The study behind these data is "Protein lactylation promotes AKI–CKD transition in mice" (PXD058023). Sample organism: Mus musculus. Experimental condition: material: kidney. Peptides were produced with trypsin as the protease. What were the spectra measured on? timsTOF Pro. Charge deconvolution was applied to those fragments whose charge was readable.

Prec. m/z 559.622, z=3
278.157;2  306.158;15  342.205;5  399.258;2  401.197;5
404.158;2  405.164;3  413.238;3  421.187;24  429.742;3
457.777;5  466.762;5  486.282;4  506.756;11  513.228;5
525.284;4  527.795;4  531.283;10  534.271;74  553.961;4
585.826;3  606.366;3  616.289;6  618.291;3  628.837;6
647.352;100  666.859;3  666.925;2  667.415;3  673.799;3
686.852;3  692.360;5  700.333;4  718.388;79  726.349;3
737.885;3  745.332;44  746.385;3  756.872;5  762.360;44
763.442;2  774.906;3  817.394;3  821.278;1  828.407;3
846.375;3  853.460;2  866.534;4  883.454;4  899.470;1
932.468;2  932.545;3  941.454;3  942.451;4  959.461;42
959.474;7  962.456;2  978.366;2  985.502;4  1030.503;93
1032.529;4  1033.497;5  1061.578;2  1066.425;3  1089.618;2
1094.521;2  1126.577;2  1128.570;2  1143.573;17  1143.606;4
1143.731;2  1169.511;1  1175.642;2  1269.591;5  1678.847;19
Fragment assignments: 306.158 y2 +MR | 421.187 y3 +D | 534.271 y4 +L | 647.352 y5 +L | 718.388 y6 +A | 466.762 y7^2 +K[hydroxyisobutyryl] | 1061.578 y8 +E | 531.283 y8^2 | 737.885 y11^2 +HYL | 616.289 b5 | 745.332 b6 +E | 959.461 b7 +K[hydroxyisobutyryl] | 1030.503 b8 +A | 1143.573 b9 +L | 628.837 b10^2 +L | 404.158 y3-17 | 941.454 b7-18 | 942.451 b7-17 | 506.756 b8-18^2 | 399.258 int K[hydroxyisobutyryl]AL | 413.238 int ALLD
Best match: MAHYLEK[hydroxyisobutyryl]ALLDMR - 90%
Elemental formula: C74H121N19O21S2; Calculated mass: 1675.8426 Da; Intensity explained: 70%; Bond coverage: 8 of 12; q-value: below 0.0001; From protein: Carnitine O-acetyltransferase (Crat, P47934); Location: 603-615; Species: Mus musculus; Observed mass: 1675.844 Da